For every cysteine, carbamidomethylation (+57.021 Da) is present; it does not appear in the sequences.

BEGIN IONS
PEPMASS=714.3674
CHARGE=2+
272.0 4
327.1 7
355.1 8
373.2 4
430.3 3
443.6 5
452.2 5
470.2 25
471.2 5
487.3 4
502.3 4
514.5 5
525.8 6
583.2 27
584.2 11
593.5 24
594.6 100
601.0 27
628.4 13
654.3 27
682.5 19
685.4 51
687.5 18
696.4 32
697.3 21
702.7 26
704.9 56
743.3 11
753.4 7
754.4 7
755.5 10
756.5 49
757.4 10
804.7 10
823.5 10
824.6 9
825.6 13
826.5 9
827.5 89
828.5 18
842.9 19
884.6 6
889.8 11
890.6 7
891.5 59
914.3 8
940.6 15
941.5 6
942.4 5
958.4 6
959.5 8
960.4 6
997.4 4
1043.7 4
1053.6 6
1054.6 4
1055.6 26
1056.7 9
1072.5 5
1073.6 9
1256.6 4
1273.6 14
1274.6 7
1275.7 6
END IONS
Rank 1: ESGVDIAAGNM[+15.9949]LVK[+8.0142]
Assignment confidence: near certain, 99%
Modifications: oxidation on M11 and a heavy SILAC label on K14
Calculated monoisotopic mass: 1426.7217 Da
Share of listed intensity explained: 47%
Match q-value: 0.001
Organism: Homo sapiens
Measured neutral mass: 1426.720 Da
Explained peaks: 355.1 b4-H2O | 373.2 b4 | 470.2 b5-H2O | 471.2 b5-H2O isotope | 514.5 y4 | 583.2 b6-H2O | 584.2 b6-H2O isotope | 628.4 y5 | 654.3 b7-H2O | 685.4 y6 | 704.9 parent-H2O++ | 743.3 b8 | 756.5 y7 | 757.4 y7 isotope | 827.5 y8 | 828.5 y8 isotope | 940.6 y9 | 941.5 y9 isotope | 1055.6 y10 | 1056.7 y10 isotope | 1256.6 b13-NH3 | 1273.6 b13 | 1274.6 b13 isotope

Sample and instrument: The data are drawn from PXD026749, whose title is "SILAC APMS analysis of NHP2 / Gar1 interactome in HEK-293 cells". Organism: Homo sapiens. Affinity purification coupled to triple SILAC quantification was used to map the interactomes of the box H/ACA RNP core proteins NHP2 and GAR1 in human cells, to identify assembly intermediates and associated factors. GFP-tagged baits were induced for 3 h in stable cell lines, and GFP-Trap immunoprecipitates from differently labelled control and bait cells were pooled and analysed together. Peptides were generated by digestion with trypsin. Spectra were acquired on LTQ Orbitrap Elite. Fragment tolerance: 0.5 m/z.